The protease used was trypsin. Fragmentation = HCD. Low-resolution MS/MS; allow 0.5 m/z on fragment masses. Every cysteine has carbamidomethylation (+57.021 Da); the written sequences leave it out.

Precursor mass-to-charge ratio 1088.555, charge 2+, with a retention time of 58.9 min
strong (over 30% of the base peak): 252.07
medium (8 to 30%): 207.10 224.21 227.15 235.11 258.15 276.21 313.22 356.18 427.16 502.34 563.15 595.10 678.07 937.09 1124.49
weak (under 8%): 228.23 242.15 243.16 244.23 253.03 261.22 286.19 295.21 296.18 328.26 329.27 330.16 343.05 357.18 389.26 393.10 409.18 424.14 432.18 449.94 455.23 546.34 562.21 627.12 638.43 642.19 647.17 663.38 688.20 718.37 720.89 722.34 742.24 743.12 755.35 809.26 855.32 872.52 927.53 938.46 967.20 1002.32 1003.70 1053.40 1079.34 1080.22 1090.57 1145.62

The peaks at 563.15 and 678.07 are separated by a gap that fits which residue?
Gap of 114.92 observed, consistent with residue mass 115.03 for aspartate (D).

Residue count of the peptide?
It has 19 residues.

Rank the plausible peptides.
HNPTIDFLNASTFSELIEK
Reliability: confident

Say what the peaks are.
ion	m/z
a(2)	224.21
b(2)-NH3	235.11
b(2)	252.07
y(2)-H2O	258.15
y(2)	276.21
y(3)	389.26
b(4)-H2O	432.18
y(4)	502.34
b(5)-NH3	546.34
b(5)	563.15
b(6)	678.07
y(6)	718.37
b(8)	938.46
y(9)	1053.40
y(10)	1124.49